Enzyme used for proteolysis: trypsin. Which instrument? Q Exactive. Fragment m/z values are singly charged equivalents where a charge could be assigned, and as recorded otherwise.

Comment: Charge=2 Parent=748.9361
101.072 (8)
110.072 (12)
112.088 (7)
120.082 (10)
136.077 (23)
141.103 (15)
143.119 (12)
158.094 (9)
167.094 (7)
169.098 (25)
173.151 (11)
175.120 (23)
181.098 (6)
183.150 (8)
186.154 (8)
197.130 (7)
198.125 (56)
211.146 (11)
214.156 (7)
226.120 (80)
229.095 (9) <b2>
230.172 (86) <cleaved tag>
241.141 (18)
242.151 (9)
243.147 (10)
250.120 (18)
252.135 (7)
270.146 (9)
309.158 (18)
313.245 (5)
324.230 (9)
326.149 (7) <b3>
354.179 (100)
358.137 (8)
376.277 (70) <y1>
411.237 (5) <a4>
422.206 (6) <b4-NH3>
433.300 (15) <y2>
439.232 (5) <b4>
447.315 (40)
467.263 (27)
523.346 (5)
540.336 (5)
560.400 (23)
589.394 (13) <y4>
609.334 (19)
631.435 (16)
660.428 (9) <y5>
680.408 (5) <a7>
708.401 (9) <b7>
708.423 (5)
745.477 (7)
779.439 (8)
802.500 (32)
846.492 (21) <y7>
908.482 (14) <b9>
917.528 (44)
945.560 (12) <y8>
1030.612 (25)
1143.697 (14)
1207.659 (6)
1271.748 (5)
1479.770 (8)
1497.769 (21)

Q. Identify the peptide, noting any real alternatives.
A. NNPLLVGEAGVGK(tmt)
Match probability: 0.99

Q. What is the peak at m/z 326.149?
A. It is b3 at m/z 326.149: the first 3 residues (NNP), charge 1+.

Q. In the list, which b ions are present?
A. b2, b3, b4, b7 and b9.

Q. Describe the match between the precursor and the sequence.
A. The deviation from the calculated m/z of 748.9353 is +1.0 ppm.